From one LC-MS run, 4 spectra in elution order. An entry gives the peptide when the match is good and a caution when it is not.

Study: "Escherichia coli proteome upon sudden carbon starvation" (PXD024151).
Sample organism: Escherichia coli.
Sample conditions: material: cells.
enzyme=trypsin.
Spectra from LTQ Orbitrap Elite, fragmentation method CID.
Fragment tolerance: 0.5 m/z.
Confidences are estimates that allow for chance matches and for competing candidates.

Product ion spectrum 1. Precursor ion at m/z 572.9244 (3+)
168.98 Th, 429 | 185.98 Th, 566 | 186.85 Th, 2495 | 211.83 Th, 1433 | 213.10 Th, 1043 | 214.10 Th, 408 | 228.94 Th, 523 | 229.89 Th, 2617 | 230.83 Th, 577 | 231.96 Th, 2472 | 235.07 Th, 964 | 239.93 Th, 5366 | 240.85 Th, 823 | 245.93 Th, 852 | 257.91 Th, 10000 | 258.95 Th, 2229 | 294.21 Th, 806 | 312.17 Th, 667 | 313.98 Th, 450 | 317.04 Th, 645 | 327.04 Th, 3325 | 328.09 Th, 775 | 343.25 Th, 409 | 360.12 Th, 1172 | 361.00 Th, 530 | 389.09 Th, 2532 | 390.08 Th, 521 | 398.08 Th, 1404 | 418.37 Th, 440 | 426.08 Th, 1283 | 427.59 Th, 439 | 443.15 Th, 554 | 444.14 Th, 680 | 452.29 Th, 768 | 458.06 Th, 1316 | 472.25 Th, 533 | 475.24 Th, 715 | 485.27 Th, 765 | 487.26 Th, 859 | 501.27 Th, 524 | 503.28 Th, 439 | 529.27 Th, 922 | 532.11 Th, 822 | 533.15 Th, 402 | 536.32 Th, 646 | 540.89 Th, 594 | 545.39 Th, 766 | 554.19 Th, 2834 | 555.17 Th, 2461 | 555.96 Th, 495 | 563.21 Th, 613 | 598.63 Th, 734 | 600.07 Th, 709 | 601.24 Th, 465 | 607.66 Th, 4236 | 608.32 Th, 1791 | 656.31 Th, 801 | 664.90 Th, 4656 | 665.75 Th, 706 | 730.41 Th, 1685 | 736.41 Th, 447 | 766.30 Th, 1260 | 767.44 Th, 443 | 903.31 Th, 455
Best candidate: [Formyl]-GTAMNPVDHPHGGGEGR (confidence 85%)
Molecular formula: C69H105N25O25S
Matched intensity: 52%
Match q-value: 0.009
Measured neutral mass: 1715.751 Da
Peak annotations: {"231.96": "y2", "532.11": "y6", "766.30": "y8", "903.31": "y9", "452.29": "y9++", "607.66": "y12++", "664.90": "y13++", "730.41": "y14++", "487.26": "y14+++", "186.85": "b2", "257.91": "b3", "389.09": "b4", "600.07": "b6", "458.06": "y5-NH3", "168.98": "b2-H2O", "239.93": "b3-H2O", "229.89": "a3", "390.08": "b4 M+1", "767.44": "y8 M+1"}

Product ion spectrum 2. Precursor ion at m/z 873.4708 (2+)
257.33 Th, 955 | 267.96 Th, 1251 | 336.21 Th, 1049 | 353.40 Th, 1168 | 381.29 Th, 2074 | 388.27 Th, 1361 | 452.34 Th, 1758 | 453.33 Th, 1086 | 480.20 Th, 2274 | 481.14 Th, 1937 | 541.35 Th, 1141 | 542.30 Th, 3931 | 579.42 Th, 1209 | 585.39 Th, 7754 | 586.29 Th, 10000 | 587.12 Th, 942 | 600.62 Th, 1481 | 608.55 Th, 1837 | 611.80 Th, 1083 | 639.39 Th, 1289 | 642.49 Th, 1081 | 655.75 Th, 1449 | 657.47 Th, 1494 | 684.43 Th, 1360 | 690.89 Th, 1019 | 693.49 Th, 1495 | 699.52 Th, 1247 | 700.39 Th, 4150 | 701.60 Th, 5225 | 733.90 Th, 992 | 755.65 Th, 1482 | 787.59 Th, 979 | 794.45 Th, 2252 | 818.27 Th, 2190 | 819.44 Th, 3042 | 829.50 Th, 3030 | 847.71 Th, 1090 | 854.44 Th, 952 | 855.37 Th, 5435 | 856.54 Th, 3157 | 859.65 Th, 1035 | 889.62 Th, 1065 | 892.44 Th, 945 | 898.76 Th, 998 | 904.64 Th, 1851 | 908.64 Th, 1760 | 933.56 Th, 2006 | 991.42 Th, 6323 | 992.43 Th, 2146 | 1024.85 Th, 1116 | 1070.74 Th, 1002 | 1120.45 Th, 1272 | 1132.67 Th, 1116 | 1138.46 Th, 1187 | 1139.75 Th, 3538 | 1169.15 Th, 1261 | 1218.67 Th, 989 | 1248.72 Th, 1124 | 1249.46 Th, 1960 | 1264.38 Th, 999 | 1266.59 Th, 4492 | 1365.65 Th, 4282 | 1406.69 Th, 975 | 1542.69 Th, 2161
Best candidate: APVIVQFSN[Ammonia-loss]GGASFIAGK (confidence 70%)
Measured neutral mass: 1744.927 Da
Peak annotations: {"388.27": "y4", "693.49": "y7", "904.64": "y10", "991.42": "y11", "1138.46": "y12", "1266.59": "y13", "1365.65": "y14", "267.96": "b3", "381.29": "b4", "480.20": "b5", "608.55": "b6", "755.65": "b7", "1542.69": "b16", "1120.45": "y12-H2O", "1249.46": "y13-NH3", "452.34": "a5", "992.43": "y11 M+1"}

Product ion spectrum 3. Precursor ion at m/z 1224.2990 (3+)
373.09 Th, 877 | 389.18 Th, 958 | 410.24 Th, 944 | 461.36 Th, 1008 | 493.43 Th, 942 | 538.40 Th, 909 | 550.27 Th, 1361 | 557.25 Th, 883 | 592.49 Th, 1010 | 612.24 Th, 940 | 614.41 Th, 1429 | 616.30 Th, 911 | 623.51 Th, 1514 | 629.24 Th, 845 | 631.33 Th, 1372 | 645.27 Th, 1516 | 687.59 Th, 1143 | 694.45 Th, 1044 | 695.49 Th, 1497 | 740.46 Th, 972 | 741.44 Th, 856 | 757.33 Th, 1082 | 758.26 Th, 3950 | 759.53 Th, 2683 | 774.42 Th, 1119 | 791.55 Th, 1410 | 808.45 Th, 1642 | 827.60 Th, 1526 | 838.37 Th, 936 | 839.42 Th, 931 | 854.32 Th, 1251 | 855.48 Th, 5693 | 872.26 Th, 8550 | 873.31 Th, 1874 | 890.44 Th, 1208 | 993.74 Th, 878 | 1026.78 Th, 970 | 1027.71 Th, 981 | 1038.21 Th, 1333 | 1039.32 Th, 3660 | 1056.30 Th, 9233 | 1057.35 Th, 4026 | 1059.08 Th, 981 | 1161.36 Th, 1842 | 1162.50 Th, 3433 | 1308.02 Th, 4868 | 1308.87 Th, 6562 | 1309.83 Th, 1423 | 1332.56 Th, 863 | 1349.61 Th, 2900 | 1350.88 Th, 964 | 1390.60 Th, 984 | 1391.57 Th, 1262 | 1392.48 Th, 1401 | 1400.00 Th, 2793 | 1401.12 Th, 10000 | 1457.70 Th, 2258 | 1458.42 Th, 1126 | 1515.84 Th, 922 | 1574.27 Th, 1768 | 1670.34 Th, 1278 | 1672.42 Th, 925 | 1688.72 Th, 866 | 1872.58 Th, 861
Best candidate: no peptide assigned
Measured neutral mass: 3669.875 Da

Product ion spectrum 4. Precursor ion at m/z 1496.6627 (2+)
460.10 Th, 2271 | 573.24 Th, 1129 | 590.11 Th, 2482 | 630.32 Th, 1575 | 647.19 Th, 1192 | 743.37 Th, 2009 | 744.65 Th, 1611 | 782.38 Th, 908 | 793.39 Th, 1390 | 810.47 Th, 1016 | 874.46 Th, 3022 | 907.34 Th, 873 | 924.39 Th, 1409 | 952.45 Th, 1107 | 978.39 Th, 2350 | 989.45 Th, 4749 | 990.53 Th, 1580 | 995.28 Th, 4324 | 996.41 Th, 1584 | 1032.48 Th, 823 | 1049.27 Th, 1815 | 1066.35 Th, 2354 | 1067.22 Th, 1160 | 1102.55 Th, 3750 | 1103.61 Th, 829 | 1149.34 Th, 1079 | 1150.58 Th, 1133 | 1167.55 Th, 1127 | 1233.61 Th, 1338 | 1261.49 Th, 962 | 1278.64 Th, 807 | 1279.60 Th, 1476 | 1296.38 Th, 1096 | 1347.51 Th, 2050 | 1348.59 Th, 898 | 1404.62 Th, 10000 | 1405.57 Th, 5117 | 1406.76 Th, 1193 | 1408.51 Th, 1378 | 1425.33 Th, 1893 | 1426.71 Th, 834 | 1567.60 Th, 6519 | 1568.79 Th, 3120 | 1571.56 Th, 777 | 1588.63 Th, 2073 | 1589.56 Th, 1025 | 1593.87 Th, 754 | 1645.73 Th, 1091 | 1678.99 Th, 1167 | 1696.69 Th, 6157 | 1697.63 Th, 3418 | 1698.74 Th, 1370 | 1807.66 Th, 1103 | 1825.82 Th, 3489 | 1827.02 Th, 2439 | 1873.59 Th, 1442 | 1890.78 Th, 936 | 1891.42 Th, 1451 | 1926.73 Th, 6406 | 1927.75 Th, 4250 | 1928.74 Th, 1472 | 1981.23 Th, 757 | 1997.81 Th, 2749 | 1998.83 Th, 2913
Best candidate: no peptide assigned
Measured neutral mass: 2991.311 Da